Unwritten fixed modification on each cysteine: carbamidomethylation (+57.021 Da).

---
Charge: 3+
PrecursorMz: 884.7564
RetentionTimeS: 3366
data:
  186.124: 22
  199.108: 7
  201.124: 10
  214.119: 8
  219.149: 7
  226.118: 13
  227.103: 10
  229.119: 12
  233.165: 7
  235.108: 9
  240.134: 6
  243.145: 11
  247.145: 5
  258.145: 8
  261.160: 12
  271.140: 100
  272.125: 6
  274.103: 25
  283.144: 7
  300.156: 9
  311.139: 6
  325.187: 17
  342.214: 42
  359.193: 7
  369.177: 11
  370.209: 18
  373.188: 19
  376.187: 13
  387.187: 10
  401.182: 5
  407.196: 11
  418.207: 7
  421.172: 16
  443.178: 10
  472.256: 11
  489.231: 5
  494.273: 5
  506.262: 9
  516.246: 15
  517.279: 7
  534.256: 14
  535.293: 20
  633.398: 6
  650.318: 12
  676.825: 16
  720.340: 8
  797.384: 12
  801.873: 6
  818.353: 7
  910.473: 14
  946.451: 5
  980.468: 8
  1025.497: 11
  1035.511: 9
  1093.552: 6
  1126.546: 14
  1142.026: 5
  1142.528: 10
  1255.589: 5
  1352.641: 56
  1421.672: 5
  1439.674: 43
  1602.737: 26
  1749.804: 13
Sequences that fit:
1. VGNVFSADLFYSPETDLFDKMEK	0.99
Modifications: none
Chemical formula: C121H178N26O39S
Theoretical neutral mass: 2651.2465 Da
Error: +0.3 ppm
Bond coverage: 15 of 22
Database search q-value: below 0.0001
Protein's organism: Aliivibrio salmonicida
Neutral mass: 2651.247 Da
Stretches of unproven order: V1-N3, S6-L9, M21-K23
Peak annotations:
ion	m/z
b3	271.140
y11	1352.641
y12	1439.674
a4	342.214
y13	1602.737
internal-SAD	274.103
internal-NV-CO	186.124
y4	535.293
b4	370.209
y11++	676.825
internal-FSAD	421.172
y7	910.473
y9	1126.546
internal-DLF	376.187
y14	1749.804
internal-LF	261.160
y6	797.384
internal-DL	229.119
y5	650.318
a3	243.145
y8	1025.497
y3	407.196
internal-PE	227.103
y19++ 13C	1142.528
internal-SADL	387.187
internal-DL-CO	201.124
internal-PETD	443.178
internal-FS	235.108
internal-ADL	300.156
internal-NV	214.119
y2-H2O	258.145
y12++	720.340
internal-VF-CO	219.149
internal-FY-CO	283.144
b5	517.279
internal-LF-CO	233.165
internal-PE-CO	199.108
internal-GNVF	418.207
y13++	801.873
internal-FY	311.139
y10	1255.589
y12-H2O	1421.672
y19++	1142.026
internal-VF	247.145

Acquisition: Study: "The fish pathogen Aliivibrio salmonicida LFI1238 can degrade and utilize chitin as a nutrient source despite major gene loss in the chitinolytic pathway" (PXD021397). The analysed material came from Aliivibrio salmonicida LFI1238. The sample: strain: LFI1238; medium: minimal medium with 1% beta-chitin as sole carbon source; time: mid-exponential phase. The proteins were cleaved with trypsin. Run on Q Exactive, fragmented with HCD.